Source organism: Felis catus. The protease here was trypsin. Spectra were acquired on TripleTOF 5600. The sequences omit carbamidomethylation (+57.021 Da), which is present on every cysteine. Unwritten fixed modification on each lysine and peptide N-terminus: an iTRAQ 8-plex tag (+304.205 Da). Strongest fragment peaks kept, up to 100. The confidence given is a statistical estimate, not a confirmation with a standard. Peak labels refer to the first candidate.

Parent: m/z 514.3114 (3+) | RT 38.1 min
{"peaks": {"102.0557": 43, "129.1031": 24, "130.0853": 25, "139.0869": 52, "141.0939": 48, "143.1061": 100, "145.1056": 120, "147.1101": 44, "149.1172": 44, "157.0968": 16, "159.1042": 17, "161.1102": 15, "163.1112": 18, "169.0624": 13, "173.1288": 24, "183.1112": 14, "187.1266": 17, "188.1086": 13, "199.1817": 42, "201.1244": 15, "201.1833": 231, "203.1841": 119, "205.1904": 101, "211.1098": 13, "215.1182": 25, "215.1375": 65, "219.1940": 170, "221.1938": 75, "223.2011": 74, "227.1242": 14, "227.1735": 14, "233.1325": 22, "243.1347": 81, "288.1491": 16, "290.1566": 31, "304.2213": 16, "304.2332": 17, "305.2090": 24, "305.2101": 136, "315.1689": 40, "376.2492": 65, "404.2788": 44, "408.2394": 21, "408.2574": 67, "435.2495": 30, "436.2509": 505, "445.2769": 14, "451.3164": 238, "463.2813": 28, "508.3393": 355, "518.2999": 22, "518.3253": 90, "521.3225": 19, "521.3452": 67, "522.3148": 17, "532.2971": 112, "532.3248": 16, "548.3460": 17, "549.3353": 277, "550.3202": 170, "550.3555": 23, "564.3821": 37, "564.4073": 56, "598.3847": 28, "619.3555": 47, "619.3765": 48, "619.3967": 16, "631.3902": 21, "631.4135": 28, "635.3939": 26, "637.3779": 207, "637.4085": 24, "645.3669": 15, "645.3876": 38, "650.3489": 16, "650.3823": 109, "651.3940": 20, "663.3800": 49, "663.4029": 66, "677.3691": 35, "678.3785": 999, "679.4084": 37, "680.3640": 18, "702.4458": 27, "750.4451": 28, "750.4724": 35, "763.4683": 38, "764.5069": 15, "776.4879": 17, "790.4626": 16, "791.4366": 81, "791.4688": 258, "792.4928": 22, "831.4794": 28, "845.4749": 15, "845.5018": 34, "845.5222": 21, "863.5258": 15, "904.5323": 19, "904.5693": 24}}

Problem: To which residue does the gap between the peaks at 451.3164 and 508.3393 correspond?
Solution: The residue mass of glycine (G) is 57.0215, which matches the gap of 57.0229.

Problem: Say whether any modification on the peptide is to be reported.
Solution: None.

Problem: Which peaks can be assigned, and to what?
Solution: y1 at 451.3164, y2 at 508.3393, y3 at 637.3779, y4 at 750.4724, b1 at 436.2509, b2 at 549.3353, b3 at 678.3785, b4 at 791.4688, b5 at 904.5323, y3-H2O at 619.3765, a1 at 408.2574, a2 at 521.3452, a3 at 650.3823, a4 at 763.4683, internal IL-CO at 199.1817, internal LE-CO at 215.1375, internal IL at 227.1735, internal LE at 243.1347, imm. E at 102.0557, cleaved tag at 305.2101

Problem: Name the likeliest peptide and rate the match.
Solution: MLEILEGK
Chance of being right: 99%

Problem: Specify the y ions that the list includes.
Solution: y1, y2, y3 and y4.

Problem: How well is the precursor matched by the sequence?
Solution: Taking 514.3125 as the calculated m/z, the error equals -2.1 ppm.